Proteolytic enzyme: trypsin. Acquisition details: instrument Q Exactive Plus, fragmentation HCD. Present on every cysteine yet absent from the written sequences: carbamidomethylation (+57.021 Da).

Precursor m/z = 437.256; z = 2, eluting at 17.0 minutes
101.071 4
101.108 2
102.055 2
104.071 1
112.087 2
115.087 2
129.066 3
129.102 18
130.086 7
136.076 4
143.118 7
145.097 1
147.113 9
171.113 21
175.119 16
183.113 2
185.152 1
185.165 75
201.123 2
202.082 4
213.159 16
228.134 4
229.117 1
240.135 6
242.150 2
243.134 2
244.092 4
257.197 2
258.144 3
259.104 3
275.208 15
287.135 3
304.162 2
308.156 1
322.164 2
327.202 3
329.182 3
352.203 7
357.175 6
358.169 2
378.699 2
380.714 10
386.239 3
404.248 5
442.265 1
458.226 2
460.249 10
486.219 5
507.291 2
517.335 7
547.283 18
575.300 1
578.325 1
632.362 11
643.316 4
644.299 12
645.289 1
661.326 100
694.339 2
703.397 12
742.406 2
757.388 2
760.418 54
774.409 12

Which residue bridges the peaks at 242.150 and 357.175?
Measured gap 115.025 versus residue mass 115.027: a match to aspartate (D).

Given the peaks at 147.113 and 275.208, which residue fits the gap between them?
Gap 128.095: lysine (K), residue mass 128.095.

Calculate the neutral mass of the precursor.
In daltons, 872.497, from (m/z − 1.00728) × 2.

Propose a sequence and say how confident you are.
LGADIEKK (confident)

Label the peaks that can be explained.
  760.418 y7
  171.113 b2
  129.102 y1-H2O
  275.208 y2
  703.397 y6
  632.362 y5
  380.714 y7++
  147.113 y1
  143.118 a2
  517.335 y4
  352.203 y6++
  130.086 y1-NH3
  357.175 b4
  404.248 y3
  244.092 internal GAD
  329.182 a4
  386.239 y3-H2O
  257.197 y2-H2O
  742.406 y7-H2O
  242.150 b3
  101.108 immonium K
  102.055 immonium E
Likely co-fragmented peptide: VINSGVER [z=2] - y1 175.119, b2 213.159, y2 304.162, b3 327.202, y4 460.249, y5 547.283, y6 661.326, y7 774.409